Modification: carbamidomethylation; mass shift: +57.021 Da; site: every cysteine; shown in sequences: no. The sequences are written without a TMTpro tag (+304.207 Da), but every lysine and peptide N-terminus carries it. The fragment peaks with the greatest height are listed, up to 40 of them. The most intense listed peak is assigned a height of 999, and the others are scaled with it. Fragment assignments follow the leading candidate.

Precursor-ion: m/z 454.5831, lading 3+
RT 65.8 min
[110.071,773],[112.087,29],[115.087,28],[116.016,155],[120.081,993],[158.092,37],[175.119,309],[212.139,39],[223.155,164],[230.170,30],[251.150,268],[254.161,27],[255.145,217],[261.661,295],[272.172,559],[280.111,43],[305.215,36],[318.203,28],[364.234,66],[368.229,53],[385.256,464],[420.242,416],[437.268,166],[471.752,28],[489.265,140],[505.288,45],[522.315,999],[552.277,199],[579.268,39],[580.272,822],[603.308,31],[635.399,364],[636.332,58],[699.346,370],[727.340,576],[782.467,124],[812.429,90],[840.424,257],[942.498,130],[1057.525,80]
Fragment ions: immonium H 110.071, immonium R-NH3 112.087, immonium F 120.081, y_1-NH3 158.092, y_1 175.119, int LH-CO 223.155, int LH 251.150, y_2-H2O 254.161, y_2-NH3 255.145, y_4^2 261.661, y_2 272.172, intact tag 305.215, y_5^2 318.203, int LHL 364.234, y_3-NH3 368.229, y_3 385.256, b_1 420.242, y_7^2 471.752, y_4-NH3 505.288, y_4 522.315, a_2 552.277, b_2 580.272, y_5 635.399, a_3 699.346, b_3 727.340, y_6 782.467, a_4 812.429, b_4 840.424, y_7 942.498
Candidate sequences:
- DCFLHLPR (99%)
PTMs: only the fixed ones
Molecular formula: C55[13C]7H97N15[15N]2O15S
Calculated monoisotopic mass: 1360.7246 Da
Precursor mass error: +2.1 ppm
Share of listed intensity explained: 92%
Bond coverage: 7 of 7
From protein: Peroxisomal ATPase PEX1 (Pex1, Q5BL07)
Residues: 26-33
Observed mass: 1360.727 Da

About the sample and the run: Species listed for the study: Acyrthosiphon pisum and Mus musculus. The peptides come from proteins digested with trypsin. The fragmentation method was HCD.